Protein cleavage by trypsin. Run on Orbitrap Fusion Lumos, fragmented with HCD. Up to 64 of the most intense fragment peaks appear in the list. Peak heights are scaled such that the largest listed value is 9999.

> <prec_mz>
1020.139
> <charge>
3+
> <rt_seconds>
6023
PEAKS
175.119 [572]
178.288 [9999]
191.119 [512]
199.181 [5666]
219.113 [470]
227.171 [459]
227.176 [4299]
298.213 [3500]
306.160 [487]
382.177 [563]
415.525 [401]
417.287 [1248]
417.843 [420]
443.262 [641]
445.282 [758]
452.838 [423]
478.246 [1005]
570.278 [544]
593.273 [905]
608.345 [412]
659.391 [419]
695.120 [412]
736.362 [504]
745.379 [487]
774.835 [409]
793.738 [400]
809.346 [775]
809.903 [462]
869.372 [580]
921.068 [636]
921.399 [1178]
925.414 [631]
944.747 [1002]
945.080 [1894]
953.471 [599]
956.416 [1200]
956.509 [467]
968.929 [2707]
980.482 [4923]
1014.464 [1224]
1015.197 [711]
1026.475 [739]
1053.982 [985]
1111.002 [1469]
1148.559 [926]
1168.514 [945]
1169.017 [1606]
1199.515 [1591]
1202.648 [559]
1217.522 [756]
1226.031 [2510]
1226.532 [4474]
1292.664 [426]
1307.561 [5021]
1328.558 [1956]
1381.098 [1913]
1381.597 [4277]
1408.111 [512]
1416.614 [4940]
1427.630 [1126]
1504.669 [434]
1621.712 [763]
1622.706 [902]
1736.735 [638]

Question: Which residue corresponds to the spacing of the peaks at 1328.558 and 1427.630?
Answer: Difference 99.072, in line with valine (V) (residue mass 99.068).

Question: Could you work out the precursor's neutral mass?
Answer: A neutral mass of 3057.395 Da follows from (m/z − 1.00728) × 3.

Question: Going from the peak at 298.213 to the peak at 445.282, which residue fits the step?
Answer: Between the peaks lies a gap of 147.069, matching phenylalanine (F), for which the residue mass is 147.068.

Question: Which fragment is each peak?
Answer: y1 at 175.119 | y2 at 306.160 | y4 at 478.246 | y5 at 593.273 | y7 at 809.346 | y8 at 956.416 | y10 at 1199.515 | y11 at 1328.558 | y12 at 1427.630 | y14 at 1621.712 | y15 at 1736.735 | y16++ at 925.414 | y17++ at 968.929 | y19++ at 1053.982 | y20++ at 1111.002 | y21++ at 1168.514 | y22++ at 1226.031 | y23++ at 1307.561 | y24++ at 1381.098 | y24+++ at 921.068 | y25++ at 1416.614 | y25+++ at 944.747 | b2 at 227.176 | b3 at 298.213 | b4 at 445.282 | b5 at 608.345 | y22-NH3++ at 1217.522 | y25-NH3++ at 1408.111 | a2 at 199.181 | a4 at 417.287 | precursor-NH3+++ at 1014.464 | AF-CO internal at 191.119 | AF internal at 219.113 | AFY internal at 382.177 | y24+++ isotope at 921.399 | y25+++ isotope at 945.080 | y21++ isotope at 1169.017 | y22++ isotope at 1226.532 | y24++ isotope at 1381.597 | y14 isotope at 1622.706

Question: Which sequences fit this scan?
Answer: LIAFYDDNGISIDGHVEGWFTDDTAMR (almost certain, 99%)